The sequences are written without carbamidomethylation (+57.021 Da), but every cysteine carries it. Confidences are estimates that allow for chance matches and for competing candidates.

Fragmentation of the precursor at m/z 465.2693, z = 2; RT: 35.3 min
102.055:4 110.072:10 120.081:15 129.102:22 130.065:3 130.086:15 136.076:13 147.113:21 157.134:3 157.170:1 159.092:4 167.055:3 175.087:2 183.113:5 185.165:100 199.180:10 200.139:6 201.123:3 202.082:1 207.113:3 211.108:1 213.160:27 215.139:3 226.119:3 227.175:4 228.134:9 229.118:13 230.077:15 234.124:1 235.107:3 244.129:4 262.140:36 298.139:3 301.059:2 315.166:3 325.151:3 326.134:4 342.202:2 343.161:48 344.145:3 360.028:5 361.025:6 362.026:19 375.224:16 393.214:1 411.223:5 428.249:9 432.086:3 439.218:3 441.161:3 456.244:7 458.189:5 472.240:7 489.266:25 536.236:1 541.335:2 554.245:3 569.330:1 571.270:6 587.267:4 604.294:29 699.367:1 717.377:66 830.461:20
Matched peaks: y1 at 147.113, y2 at 262.140, y3 at 375.224, y4 at 489.266, y5 at 604.294, y6 at 717.377, y7 at 830.461, b2 at 213.160, y1-H2O at 129.102, y1-NH3 at 130.086, y2-H2O at 244.129, y4-NH3 at 472.240, y5-NH3 at 587.267, y6-H2O at 699.367, a2 at 185.165, int LL-CO at 199.180, int NL-CO at 200.139, int LD-CO at 201.123, int DN-CO at 202.082, int LL at 227.175, int NL at 228.134, int LD at 229.118, int DN at 230.077, int LLD at 342.202, int LDN at 343.161, int LLDN at 456.244, int DNLD at 458.189
Ranked matches:
1. VLLDNLDK (confidence 99%)
Modified residues: none
Formula: C41H72N10O14
Calculated monoisotopic mass: 928.5229 Da
Mass error: +1.2 ppm
Intensity explained: 76%
Backbone bonds with an ion: 7 of 7
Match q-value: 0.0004
From protein: Mitochondrial inner membrane m-AAA protease component paraplegin (Spg7, Q3ULF4)
Position in protein: 717-724
Neutral mass: 928.524 Da
Order not shown by the fragments: none

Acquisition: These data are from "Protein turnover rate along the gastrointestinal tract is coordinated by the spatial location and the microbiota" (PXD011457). Sampled organism(s): Mus musculus. Recorded for this sample: fraction: SAX fraction pH 3. The peptides result from digestion with trypsin. Fragmentation mode: HCD.